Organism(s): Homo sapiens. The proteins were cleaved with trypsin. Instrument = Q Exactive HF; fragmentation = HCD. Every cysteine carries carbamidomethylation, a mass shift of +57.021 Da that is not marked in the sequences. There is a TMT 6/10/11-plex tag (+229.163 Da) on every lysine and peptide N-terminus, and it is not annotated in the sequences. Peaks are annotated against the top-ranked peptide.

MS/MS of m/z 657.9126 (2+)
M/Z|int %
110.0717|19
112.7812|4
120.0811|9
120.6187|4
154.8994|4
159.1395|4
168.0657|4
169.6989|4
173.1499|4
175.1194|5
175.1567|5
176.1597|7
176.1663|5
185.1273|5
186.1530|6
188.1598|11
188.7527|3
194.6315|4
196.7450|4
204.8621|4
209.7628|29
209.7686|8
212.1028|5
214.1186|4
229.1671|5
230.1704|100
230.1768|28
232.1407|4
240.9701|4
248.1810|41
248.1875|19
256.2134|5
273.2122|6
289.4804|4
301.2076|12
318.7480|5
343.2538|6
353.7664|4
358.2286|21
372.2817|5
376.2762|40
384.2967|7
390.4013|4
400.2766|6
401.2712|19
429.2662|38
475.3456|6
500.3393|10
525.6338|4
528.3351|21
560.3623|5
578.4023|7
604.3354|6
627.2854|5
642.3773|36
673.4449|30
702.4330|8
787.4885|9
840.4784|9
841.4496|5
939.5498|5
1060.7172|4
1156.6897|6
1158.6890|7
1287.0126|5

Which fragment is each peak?
230.1704 -> intact tag; 273.2122 -> a(1); 301.2076 -> b(1); 358.2286 -> b(2); 376.2762 -> y(1); 401.2712 -> a(3); 429.2662 -> b(3); 475.3456 -> y(2); 500.3393 -> a(4); 528.3351 -> b(4); 642.3773 -> b(5); 673.4449 -> y(4); 787.4885 -> y(5); 840.4784 -> b(7); 939.5498 -> b(8)

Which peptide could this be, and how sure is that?
* AGAVNPTVK (99%)

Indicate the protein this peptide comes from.
Dipeptidyl peptidase 4 (DPP4, P27487), residues 259 to 267.